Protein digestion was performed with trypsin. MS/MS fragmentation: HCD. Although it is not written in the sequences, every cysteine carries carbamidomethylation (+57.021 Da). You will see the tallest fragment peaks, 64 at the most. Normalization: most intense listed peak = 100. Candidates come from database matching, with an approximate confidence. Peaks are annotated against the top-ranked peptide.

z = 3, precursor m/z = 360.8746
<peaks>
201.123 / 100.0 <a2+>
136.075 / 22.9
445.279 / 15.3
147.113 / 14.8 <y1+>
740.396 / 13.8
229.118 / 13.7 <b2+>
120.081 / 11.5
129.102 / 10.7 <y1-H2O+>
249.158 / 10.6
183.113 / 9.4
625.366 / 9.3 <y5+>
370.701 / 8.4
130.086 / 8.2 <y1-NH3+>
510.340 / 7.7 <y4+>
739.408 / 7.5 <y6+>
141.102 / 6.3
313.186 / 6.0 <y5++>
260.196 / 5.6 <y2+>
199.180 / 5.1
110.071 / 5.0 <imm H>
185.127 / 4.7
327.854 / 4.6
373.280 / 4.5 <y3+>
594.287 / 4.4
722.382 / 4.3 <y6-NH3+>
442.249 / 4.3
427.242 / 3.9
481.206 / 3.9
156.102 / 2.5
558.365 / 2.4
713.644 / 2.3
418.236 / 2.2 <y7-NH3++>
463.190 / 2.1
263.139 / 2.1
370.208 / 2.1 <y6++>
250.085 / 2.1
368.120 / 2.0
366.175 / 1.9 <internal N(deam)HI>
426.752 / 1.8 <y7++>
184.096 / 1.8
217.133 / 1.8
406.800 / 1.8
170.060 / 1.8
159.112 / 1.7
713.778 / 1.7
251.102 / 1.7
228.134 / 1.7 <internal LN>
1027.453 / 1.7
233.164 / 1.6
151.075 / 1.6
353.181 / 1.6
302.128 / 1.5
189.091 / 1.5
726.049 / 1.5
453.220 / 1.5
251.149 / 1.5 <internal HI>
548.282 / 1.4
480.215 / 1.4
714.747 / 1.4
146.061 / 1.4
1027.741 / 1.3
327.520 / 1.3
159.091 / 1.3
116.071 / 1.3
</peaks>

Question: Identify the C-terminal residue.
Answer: That is lysine (K).

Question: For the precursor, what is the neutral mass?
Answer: 1079.602 Da, which is the difference m/z − 1.00728 multiplied by 3.

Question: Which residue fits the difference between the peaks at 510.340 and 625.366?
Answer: Gap: 115.026 | Match: asparagine (N) with deamidation | Residue mass: 115.027

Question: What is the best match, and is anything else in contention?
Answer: DLLNN(deam)HILK 0.99

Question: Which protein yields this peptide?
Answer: Transforming growth factor-beta-induced protein ig-h3 (TGFBI, Q15582), residues 305 to 313.

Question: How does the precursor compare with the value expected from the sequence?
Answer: That is an error of +4.1 ppm, since the calculated m/z is 360.8731.

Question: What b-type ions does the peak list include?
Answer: b2.

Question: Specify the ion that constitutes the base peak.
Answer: The peak at m/z 201.123 is a2+: the first 2 residues (DL), charge 1+, minus CO.